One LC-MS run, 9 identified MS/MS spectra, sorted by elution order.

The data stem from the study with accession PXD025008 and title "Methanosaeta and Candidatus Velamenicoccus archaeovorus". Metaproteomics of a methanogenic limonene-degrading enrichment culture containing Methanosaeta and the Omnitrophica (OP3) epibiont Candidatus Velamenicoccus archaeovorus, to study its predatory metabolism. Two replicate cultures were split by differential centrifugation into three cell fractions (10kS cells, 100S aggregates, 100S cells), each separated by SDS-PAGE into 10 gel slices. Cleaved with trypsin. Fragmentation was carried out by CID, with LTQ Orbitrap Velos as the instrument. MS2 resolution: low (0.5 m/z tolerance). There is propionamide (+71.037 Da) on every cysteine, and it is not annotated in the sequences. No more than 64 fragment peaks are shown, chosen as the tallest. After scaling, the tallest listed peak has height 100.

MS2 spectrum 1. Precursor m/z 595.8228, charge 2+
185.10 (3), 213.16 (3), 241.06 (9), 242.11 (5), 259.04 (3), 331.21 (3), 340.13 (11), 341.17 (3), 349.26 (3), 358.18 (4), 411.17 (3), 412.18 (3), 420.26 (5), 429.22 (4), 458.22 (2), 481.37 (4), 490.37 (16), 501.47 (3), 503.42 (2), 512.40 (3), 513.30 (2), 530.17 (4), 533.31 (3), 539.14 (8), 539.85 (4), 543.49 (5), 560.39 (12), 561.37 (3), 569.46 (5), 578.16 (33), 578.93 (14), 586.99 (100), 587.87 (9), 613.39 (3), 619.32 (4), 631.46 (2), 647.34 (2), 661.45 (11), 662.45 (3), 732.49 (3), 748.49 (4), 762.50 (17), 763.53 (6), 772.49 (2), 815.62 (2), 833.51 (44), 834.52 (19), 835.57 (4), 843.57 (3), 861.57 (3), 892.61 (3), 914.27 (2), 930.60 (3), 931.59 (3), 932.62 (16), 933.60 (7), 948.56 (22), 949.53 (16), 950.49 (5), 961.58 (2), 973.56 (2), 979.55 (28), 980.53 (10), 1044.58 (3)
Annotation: b3-H2O (241.06), b4-H2O (340.13), b4 (358.18), b5-H2O (411.17), b5-NH3 (412.18), b5 (429.22), y5 (503.42), y12++ (539.14), y6 (560.39), y6 isotope (561.37), p-H2O++ (586.99), b7-H2O (613.39), b7 (631.46), y7 (661.45), y7 isotope (662.45), y8 (762.50), y8 isotope (763.53), b9-NH3 (772.49), y9-H2O (815.62), y9 (833.51), y9 isotope (834.52), y10 (932.62), y10 isotope (933.60), b11 (973.56), b12 (1044.58)
Proposed peptides:
1) NGSVATTGTALAK (confidence 99%)
Modified residues: none
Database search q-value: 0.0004
Observed mass: 1189.631 Da

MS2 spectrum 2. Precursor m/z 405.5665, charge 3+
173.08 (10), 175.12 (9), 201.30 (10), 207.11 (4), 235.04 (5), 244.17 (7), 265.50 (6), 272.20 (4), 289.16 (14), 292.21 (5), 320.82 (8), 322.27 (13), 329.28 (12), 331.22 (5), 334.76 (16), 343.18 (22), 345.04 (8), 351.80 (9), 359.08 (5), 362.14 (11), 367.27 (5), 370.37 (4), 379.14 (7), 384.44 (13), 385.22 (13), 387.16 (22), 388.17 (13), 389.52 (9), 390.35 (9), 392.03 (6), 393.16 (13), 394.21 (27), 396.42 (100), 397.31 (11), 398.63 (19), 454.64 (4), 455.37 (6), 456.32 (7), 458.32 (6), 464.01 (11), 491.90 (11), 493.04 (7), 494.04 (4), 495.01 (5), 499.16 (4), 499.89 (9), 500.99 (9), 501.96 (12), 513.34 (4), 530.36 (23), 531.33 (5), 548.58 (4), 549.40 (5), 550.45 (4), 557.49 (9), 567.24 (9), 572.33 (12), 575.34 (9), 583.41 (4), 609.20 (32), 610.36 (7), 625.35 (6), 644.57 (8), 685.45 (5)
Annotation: b3++ (173.08), y1 (175.12), y2 (289.16), y5++ (322.27), b6++ (343.18), b3 (345.04), y3-NH3 (385.22), b4 (458.32), b8++ (464.01), y4 (530.36), y4 isotope (531.33), y9++ (557.49), b5 (572.33), b6 (685.45)
Proposed peptides:
1) TKDINLQINR (confidence 99%)
Modified residues: none
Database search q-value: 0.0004
Observed mass: 1213.678 Da

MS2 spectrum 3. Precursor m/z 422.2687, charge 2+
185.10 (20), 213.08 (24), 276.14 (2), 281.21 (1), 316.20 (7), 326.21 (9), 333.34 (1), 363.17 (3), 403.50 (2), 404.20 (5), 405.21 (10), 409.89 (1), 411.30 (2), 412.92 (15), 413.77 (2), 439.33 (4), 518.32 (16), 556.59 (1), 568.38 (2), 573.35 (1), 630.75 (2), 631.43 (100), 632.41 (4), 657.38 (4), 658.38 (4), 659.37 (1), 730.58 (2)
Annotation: a2 (185.10), b2 (213.08), y2 (276.14), y5++ (316.20), b3 (326.21), y3 (405.21), a4 (411.30), p-H2O++ (412.92), b4 (439.33), y4 (518.32), b5 (568.38), y5 (631.43), y5 isotope (632.41), y6 (730.58)
Proposed peptides:
1) LVLIETR (confidence 99%)
Modified residues: none
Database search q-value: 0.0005
Observed mass: 842.523 Da

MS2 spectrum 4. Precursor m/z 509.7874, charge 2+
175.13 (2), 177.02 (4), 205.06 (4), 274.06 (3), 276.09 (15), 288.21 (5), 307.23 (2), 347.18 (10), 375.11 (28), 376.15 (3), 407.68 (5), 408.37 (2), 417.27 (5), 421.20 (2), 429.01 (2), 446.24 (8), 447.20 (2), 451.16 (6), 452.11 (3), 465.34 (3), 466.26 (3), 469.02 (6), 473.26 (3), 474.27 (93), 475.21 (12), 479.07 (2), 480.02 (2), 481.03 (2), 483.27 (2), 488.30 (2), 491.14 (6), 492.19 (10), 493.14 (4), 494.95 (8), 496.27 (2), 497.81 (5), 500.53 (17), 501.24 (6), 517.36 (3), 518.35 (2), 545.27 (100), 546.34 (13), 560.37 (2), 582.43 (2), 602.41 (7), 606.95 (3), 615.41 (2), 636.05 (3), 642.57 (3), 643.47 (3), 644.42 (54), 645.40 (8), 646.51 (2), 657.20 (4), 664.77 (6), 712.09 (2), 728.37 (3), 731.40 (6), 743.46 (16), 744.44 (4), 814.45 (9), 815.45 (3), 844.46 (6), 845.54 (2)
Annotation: y1 (175.13), a2 (177.02), b2 (205.06), b3 (276.09), y2 (288.21), a4 (347.18), b4 (375.11), b4 isotope (376.15), y3 (417.27), a5 (446.24), y4 or b5 (474.27), y5 (545.27), y5 isotope (546.34), b7 (602.41), y6 (644.42), y6 isotope (645.40), b8 (731.40), y7 (743.46), y7 isotope (744.44), y8 (814.45), y8 isotope (815.45), b9 (844.46), b9 isotope (845.54)
Proposed peptides:
1) GFAVVAGEIR (confidence 99%)
Modified residues: none
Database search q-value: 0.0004
Observed mass: 1017.560 Da

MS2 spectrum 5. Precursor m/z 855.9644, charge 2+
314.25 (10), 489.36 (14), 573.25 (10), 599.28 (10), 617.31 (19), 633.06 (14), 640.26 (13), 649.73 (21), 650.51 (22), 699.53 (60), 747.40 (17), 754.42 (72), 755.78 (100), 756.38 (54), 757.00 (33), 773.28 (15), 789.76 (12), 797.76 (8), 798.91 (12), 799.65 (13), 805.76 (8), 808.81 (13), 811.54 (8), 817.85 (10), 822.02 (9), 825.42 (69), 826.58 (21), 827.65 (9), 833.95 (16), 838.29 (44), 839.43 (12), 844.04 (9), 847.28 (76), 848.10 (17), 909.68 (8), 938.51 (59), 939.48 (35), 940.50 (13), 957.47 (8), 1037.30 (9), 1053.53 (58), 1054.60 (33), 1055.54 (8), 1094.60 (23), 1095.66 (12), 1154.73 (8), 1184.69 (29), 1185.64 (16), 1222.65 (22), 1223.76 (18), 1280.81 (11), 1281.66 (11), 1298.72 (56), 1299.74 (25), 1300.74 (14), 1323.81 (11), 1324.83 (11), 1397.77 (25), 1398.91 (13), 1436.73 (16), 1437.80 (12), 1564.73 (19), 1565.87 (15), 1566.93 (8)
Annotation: b3 (314.25), y4 (489.36), y5-H2O (599.28), y5 (617.31), b6-H2O (640.26), y11++ (649.73), y12++ (699.53), y6 (754.42), y13++ (755.78), b7 (773.28), y7 (825.42), y7 isotope (826.58), p-H2O++ (847.28), y8 (938.51), y8 isotope (939.48), b9 (957.47), y9 (1053.53), y9 isotope (1054.60), b10 (1094.60), b10 isotope (1095.66), y10 (1184.69), y10 isotope (1185.64), b11 (1222.65), b11 isotope (1223.76), y11-NH3 (1281.66), y11 (1298.72), y11 isotope (1299.74), b12 (1323.81), b12 isotope (1324.83), y12 (1397.77), y12 isotope (1398.91), b13 (1436.73), b13 isotope (1437.80), b14 (1564.73), b14 isotope (1565.87)
Proposed peptides:
1) TVIVNMDLAHQTLQK (confidence 99%)
Modified residues: none
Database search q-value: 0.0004
Observed mass: 1709.914 Da

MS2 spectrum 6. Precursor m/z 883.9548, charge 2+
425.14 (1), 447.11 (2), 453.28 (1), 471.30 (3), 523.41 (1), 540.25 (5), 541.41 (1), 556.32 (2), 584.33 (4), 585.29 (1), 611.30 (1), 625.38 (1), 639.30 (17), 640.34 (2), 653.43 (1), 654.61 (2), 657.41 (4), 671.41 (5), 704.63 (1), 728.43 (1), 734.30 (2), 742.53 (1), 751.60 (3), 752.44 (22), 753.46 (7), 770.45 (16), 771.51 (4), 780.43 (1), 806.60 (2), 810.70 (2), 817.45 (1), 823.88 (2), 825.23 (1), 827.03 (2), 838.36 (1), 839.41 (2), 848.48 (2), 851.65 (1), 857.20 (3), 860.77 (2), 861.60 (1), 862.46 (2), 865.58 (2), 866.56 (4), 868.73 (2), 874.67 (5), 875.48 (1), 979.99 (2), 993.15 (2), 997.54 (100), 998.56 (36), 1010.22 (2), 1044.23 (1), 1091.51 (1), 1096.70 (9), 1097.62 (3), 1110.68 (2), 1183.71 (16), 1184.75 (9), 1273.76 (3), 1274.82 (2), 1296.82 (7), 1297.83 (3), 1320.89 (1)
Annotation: b6 (471.30), b7 (584.33), b7 isotope (585.29), y6 (657.41), b8 (671.41), b9-H2O (752.44), b9 (770.45), y7 (771.51), y9 (997.54), y9 isotope (998.56), y10 (1096.70), y10 isotope (1097.62), y11 (1183.71), y11 isotope (1184.75), y12 (1296.82), y12 isotope (1297.83)
Proposed peptides:
1) AGGADVISVPENPLGQSR (confidence 90%)
Modified residues: none
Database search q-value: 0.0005
Observed mass: 1765.895 Da

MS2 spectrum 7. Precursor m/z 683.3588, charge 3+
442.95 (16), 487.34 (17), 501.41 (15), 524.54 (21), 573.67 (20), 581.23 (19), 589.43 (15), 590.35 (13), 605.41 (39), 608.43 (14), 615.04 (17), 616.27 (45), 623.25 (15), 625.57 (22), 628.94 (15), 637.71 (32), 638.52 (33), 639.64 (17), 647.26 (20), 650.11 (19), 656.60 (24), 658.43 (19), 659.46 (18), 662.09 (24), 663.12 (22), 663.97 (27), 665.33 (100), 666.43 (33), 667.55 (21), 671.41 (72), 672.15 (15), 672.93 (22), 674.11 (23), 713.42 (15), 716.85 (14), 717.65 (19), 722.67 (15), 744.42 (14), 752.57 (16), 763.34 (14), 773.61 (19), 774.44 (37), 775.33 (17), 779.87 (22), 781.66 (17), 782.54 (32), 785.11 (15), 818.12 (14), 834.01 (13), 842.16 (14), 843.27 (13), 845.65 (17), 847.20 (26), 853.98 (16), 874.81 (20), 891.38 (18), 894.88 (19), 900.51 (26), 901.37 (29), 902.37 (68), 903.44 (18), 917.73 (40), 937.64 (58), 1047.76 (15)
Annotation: y4 (487.34), y9++ (501.41), b9++ (524.54), b10++ (573.67), y5 (616.27), b11++ (637.71), b13++ (716.85), y7 (774.44), y7 isotope (775.33), b14++ (781.66), y15++ or b15++ (845.65), y8 (902.37), y8 isotope (903.44), b17++ (937.64)
Proposed peptides:
1) TKEPDISYIVQSAEQIAR (confidence 90%)
Modified residues: none
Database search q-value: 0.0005
Observed mass: 2047.055 Da

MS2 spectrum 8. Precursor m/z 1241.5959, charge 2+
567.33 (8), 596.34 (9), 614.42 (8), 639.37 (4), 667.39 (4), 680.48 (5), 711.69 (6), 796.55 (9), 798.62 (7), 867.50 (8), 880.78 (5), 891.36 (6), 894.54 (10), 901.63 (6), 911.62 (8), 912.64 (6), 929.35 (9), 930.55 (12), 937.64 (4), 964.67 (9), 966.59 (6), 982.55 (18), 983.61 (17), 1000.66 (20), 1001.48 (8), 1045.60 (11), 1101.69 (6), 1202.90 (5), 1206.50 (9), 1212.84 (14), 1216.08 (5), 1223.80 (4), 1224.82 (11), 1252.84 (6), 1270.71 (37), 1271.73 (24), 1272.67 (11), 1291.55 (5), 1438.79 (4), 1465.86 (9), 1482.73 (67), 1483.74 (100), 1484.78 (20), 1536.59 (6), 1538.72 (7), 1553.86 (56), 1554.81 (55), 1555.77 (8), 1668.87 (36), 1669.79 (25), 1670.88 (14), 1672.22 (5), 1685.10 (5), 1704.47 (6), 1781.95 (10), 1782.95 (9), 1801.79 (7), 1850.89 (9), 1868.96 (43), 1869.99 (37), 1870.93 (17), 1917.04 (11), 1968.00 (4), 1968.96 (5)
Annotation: y5 (567.33), b5-H2O (596.34), b5 (614.42), b7-H2O (796.55), a8 (901.63), b8-H2O or y8-H2O (911.62), b9-H2O (982.55), b9 (1000.66), b9 isotope (1001.48), b11 (1212.84), y11-H2O (1252.84), y11 (1270.71), y11 isotope (1271.73), b13 (1438.79), y13-NH3 (1465.86), y13 (1482.73), y14 (1553.86), y14 isotope (1554.81), y15 (1668.87), y15 isotope (1669.79), y16 (1781.95), y16 isotope (1782.95), y17-H2O (1850.89), y17 (1868.96), y17 isotope (1869.99), y18 (1968.00), y18 isotope (1968.96)
Proposed peptides:
1) WLNTVSLDAPDPEDFTNGTYVK (confidence 99%)
Modified residues: none
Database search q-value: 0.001
Observed mass: 2481.177 Da

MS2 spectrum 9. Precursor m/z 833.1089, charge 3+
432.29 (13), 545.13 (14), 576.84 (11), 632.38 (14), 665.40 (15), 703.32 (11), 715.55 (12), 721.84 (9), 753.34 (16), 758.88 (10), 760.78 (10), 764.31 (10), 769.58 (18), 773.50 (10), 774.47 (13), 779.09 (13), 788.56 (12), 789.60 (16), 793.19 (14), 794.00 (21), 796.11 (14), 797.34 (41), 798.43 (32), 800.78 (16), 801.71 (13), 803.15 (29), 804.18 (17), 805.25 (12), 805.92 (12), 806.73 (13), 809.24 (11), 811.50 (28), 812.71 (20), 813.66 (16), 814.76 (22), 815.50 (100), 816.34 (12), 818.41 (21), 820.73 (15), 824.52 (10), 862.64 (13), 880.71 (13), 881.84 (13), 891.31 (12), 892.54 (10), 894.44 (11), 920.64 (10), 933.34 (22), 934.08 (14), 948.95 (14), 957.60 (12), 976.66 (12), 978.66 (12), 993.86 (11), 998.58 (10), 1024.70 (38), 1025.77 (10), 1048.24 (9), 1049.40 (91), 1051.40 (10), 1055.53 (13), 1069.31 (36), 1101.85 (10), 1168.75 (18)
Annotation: y4 (432.29), y6 (632.38), y13++ (665.40), y7 (703.32), y8 (774.47), b8 (811.50), b16++ (862.64), b20-H2O++ (1024.70), y20++ (1049.40), b10 (1055.53), b21++ (1069.31), b11 (1168.75)
Proposed peptides:
1) SAEIPSLIDELPVLM[Oxidation]VAASLAEGR (confidence 90%)
Modified residues: oxidation on M15
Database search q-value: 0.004
Observed mass: 2496.305 Da